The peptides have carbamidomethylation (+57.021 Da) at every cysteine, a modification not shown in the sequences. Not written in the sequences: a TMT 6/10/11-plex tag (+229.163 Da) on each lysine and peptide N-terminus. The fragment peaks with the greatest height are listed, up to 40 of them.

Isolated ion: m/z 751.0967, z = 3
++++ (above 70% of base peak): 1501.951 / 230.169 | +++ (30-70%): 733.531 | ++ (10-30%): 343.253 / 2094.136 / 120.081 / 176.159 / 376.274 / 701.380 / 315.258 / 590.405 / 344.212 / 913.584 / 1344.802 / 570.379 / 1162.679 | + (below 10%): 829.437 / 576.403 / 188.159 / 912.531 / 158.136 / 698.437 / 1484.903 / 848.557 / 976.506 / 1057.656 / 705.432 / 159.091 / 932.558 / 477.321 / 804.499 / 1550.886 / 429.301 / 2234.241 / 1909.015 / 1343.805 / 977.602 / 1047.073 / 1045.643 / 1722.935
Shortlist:
#1 LWGDQFINAEDKK (confidence 99%)
PTMs: only the fixed ones | Monoisotopic mass: 2250.2617 Da | Mass error: +2.9 ppm | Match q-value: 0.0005
Fragment matches: immonium F 120.081 | immonium W 159.091 | whole tag 230.169 | a1 315.258 | b1 343.253 | y1 376.274 | b4 701.380 | y2 733.531 | b5 829.437 | y3 848.557 | b6 976.506 | y4 977.602 | y6 1162.679 | y9 1550.886 | y11 1722.935 | y12 1909.015

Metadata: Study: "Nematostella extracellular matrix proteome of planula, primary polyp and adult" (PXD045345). Sample: Nematostella vectensis. The sample: material: decellularized mesoglea (extracellular matrix). The peptides come from proteins digested with trypsin. Mass spectrometer: Q Exactive.